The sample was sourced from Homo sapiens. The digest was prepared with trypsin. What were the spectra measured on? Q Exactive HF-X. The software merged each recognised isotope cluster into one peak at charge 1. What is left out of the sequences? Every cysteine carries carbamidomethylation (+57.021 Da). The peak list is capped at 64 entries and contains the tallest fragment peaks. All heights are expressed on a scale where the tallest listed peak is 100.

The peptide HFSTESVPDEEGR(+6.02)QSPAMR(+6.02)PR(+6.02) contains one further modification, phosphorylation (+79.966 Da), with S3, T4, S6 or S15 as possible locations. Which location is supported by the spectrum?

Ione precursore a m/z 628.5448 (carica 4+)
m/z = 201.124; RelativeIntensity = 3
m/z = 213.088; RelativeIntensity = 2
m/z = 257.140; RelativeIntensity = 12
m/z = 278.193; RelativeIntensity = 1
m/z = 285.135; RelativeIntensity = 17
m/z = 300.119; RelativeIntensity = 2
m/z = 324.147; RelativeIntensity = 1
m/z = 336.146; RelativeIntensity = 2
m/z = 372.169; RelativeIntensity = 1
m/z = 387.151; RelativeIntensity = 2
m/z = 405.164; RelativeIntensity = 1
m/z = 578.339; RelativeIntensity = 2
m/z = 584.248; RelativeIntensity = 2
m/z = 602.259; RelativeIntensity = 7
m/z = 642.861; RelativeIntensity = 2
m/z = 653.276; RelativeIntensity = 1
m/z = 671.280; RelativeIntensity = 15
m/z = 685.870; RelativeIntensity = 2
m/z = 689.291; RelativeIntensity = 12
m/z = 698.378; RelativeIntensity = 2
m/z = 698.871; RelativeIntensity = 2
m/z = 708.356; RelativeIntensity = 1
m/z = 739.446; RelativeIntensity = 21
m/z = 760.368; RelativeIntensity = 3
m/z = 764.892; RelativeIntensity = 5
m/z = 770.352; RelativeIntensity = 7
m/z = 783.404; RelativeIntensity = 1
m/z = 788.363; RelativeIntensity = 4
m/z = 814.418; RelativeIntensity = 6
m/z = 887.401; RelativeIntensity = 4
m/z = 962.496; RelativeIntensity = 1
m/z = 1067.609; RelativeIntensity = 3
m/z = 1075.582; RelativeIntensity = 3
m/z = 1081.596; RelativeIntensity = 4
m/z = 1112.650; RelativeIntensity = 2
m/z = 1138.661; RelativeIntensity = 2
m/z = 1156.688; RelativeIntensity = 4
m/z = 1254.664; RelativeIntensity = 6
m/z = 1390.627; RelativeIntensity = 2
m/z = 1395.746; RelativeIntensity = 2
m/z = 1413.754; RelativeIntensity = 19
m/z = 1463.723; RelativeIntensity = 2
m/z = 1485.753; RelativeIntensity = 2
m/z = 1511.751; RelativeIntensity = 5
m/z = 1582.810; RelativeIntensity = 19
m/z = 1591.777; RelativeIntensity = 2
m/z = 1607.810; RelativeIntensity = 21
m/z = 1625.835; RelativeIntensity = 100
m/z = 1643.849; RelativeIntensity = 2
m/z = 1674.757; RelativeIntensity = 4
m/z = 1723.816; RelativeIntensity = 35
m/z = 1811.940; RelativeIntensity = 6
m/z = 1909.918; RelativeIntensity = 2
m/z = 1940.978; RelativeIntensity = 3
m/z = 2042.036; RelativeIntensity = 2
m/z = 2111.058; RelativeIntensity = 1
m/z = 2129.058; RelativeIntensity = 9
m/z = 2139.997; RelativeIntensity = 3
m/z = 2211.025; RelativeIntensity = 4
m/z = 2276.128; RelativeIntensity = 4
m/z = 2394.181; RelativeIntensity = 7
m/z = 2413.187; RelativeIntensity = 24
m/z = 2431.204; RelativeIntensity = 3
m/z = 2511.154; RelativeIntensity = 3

HFSTESVPDEEGR(+6.02)QS(+79.97)PAMR(+6.02)PR(+6.02), with S15 as the site. Ion evidence (b6 at 689.291, b7 at 788.363 and y14 at 1723.816) fits S15, not S6. A fit to b5 at 602.259, b6 at 689.291 and y14 at 1723.816 is obtained with S15 and not with T4. Evidence: b5 at 602.259, b6 at 689.291 and y14 at 1723.816. Fits S15. Does not fit S3.

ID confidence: secure
Fragment annotation:
1625.84  y14-H3PO4
1723.82  y14
739.45  y6
1413.75  y12-H3PO4
285.14  b2
671.28  b6-H2O
689.29  b6
257.14  a2
2129.06  y19-H3PO4
770.35  b7-H2O
602.26  b5
1811.94  y16-H3PO4
764.89  y13-H3PO4++
2276.13  y20-H3PO4
1674.76  b15-H3PO4
788.36  b7
1940.98  y17-H3PO4
2140.00  y18
760.37  a7
642.86  y11-H3PO4++
1909.92  y16
578.34  y10-H3PO4++
2042.04  y18-H3PO4
213.09  internal-PD
584.25  b5-H2O
336.15  b6-H2O++
372.17  b3
278.19  y2
405.16  internal-STES